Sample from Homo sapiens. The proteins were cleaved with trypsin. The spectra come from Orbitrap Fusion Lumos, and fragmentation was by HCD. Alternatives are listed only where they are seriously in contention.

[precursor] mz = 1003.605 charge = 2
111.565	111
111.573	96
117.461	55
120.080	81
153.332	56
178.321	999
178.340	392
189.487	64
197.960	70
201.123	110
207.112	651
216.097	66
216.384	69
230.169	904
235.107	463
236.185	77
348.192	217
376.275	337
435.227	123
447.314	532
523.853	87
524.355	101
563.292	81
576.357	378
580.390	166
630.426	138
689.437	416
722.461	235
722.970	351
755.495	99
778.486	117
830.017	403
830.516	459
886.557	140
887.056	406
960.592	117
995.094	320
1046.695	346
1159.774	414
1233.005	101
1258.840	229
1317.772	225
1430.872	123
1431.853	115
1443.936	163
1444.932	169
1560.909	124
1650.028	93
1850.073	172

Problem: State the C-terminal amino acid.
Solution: Residue: lysine (K).

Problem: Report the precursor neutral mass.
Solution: Computed: 2005.195 Da. Method: (m/z − 1.00728) × 2.

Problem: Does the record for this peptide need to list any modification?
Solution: Yes. Modification(s): a TMT 6/10/11-plex tag on K10 and a TMT 6/10/11-plex tag on K14.

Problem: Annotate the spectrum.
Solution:
376.275  y1
447.314  y2
576.357  y3
689.437  y4
1046.695  y5
1159.774  y6
1258.840  y7
1443.936  y9
722.461  y9++
830.017  y11++
886.557  y12++
235.107  b2
348.192  b3
435.227  b4
563.292  b5
1317.772  b10
1430.872  b11
207.112  a2
995.094  prec-NH3++
201.123  int. LS
216.097  int. SQ
120.080  Imm-F
230.169  whole tag
830.516  y11++ iso1
1444.932  y9 iso1

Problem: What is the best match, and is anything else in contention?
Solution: SFLSQGQVLK[TMT6plex]LEAK[TMT6plex] - 0.99